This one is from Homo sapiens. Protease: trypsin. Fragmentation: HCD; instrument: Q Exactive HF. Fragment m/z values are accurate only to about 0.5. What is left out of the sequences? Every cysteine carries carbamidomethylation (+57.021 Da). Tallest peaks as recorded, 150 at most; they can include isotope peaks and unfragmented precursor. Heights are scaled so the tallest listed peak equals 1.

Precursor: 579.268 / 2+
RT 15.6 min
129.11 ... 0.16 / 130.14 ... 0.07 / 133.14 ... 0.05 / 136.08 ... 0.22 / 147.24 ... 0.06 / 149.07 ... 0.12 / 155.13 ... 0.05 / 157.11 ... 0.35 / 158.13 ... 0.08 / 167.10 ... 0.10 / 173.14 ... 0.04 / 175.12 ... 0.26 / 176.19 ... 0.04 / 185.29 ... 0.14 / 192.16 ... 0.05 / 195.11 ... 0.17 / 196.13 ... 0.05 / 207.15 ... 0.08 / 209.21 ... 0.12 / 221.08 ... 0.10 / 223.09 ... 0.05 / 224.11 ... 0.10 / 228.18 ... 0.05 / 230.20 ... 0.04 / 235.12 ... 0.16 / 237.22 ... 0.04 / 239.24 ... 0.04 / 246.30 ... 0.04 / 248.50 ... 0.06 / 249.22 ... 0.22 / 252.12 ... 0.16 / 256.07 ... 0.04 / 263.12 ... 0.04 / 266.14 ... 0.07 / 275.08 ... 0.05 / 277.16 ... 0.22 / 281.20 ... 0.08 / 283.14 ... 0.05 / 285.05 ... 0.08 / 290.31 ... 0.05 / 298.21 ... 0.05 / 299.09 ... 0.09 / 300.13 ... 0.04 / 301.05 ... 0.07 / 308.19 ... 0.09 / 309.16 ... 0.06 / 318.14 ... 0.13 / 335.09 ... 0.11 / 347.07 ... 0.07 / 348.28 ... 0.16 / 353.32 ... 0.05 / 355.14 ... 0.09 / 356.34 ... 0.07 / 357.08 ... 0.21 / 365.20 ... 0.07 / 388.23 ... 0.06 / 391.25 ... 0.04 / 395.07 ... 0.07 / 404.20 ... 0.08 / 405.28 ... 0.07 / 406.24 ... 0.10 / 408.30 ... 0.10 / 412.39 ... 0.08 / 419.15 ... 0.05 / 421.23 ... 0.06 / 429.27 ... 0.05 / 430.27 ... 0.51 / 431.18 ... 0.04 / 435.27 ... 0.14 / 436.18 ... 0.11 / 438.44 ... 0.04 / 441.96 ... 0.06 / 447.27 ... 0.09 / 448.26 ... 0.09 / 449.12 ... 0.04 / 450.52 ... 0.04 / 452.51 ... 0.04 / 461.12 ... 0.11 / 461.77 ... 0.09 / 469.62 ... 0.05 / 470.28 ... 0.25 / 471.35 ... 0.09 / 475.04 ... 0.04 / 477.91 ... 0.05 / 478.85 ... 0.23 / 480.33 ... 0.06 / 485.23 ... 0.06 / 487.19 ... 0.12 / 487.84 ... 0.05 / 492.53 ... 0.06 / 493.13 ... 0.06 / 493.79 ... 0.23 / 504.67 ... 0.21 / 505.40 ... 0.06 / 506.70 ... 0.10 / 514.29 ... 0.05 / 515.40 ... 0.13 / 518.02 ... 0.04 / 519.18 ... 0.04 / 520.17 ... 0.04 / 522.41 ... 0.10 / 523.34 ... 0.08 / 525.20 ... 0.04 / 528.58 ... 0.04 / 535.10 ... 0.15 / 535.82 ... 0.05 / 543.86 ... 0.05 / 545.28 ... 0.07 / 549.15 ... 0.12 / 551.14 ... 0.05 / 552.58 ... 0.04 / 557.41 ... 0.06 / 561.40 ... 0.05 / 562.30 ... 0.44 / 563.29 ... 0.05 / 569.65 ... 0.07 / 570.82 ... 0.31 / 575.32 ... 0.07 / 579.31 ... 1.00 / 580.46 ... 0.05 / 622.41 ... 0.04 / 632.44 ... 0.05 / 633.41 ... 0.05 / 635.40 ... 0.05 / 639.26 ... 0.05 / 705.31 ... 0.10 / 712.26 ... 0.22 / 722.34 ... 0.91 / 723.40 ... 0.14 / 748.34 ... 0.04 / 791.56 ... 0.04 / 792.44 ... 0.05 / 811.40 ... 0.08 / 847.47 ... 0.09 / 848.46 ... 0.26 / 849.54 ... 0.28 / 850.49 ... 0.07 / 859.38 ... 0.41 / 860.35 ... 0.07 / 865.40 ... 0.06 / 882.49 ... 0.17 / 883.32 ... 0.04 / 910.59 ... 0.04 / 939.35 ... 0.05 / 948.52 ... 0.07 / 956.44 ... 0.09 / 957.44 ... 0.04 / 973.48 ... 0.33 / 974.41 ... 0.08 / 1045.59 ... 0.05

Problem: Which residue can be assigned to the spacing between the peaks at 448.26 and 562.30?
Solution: The spacing comes out at 114.04. That corresponds to asparagine (N), residue mass 114.04.

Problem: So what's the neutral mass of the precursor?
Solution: 1156.521 Da, i.e. (m/z − 1.00728) × 2.

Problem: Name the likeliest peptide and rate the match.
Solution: ALNHCNLCR - 0.99

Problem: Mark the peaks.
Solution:
y5 722.34
y3-18 or y6^2 430.27
y4 562.30
y6 859.38
a2 or y1-18 157.11
y7 973.48
y1 175.12
y5 iso1 723.40
b2 185.29
y2-17 318.14
y7^2 487.19
y2 335.09
a4 408.30
b2-18 167.10
y5-17 705.31
y7-17 956.44
y3 448.26
y7 iso1 974.41
b3-18 281.20
y6 iso1 860.35
y4-17 545.28
y4 iso1 563.29
y7-17 iso1 957.44

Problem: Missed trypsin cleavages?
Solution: The peptide contains none.